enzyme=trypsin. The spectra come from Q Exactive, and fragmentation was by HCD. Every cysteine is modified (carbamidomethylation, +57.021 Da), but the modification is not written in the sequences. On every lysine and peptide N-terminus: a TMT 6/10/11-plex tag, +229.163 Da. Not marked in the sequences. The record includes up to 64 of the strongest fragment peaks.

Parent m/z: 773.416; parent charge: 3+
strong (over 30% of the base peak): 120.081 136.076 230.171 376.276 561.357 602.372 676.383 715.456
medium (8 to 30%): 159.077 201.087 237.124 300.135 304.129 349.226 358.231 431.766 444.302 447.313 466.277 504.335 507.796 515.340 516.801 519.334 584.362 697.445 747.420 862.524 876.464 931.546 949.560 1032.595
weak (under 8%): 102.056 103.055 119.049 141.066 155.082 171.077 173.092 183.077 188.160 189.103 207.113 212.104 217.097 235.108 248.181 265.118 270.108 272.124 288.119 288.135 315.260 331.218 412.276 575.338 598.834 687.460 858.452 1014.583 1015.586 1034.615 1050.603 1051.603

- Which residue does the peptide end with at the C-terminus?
  Lysine (K)

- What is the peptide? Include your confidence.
  TLASLFSTYASAEADGGAK
How sure: 0.99

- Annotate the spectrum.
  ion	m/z
imm. E	102.056
imm. F	120.081
imm. Y	136.076
internal AS-18	141.066
internal AS	159.077
internal AE-28	173.092
internal AE-18	183.077
internal AE	201.087
internal FS-28	207.113
internal FS-18	217.097
intact tag	230.171
internal FS	235.108
internal TY-28	237.124
internal TY	265.118
internal SAE-18	270.108
internal AEA	272.124
internal SAE	288.119
b1	331.218
y1	376.276
b2	444.302
y2	447.313
y3	504.335
b3	515.340
y4	561.357
b4-18	584.362
b4	602.372
y5	676.383
a5	687.460
b5-18	697.445
b5	715.456
y6	747.420
y7-18	858.452
b6	862.524
y7	876.464
b7-18	931.546
b7	949.560
b8-18	1032.595
b8	1050.603
b8 M+1	1051.603

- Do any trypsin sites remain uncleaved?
  None were missed.

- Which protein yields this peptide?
  Myosin-8 (Myh8, P13542), residues 619 to 637.